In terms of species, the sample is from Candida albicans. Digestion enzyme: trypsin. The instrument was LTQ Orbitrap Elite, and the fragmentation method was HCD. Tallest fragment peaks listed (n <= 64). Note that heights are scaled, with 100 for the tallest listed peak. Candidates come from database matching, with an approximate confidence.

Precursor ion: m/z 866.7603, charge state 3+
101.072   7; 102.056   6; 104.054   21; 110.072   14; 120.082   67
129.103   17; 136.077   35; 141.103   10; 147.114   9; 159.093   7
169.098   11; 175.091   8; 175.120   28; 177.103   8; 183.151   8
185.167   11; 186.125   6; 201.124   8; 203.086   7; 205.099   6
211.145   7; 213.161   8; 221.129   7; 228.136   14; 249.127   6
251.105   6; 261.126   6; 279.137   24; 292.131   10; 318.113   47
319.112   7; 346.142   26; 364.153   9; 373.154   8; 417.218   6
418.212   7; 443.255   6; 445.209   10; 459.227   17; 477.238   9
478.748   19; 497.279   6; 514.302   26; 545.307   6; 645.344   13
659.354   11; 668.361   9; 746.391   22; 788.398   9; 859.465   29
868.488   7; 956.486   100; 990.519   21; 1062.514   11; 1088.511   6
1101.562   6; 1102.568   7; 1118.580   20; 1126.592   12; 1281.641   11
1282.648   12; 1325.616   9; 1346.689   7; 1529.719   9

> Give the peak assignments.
[(175.120, "y1 +R"), (545.307, "y5"), (659.354, "y6 +N"), (788.398, "y7 +E"), (956.486, "y9 +PA"), (478.748, "y9^2"), (1126.592, "y11 +GL"), (205.099, "b2 +GF"), (418.212, "b4 +NV"), (668.361, "b6 +IH"), (477.238, "b9^2 +PMG"), (1325.616, "b12 +WDA"), (1529.719, "b14 +FG"), (177.103, "a2"), (373.154, "int WDA"), (102.056, "immonium E"), (104.054, "immonium M"), (110.072, "immonium H"), (120.082, "immonium F"), (159.093, "immonium W")]

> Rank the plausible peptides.
GFNVIHPMGWDAFGLPAENAAVER
ID confidence: almost certain, 99%

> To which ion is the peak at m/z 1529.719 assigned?
The peak at m/z 1529.719 is assigned to b14, which represents the first 14 residues (GFNVIHPMGWDAFG), charge 1+.

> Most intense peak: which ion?
You are looking at y9 at m/z 956.486, which corresponds to the last 9 residues (PAENAAVER), charge 1+.

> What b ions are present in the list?
b2, b4, b6, b9, b12 and b14.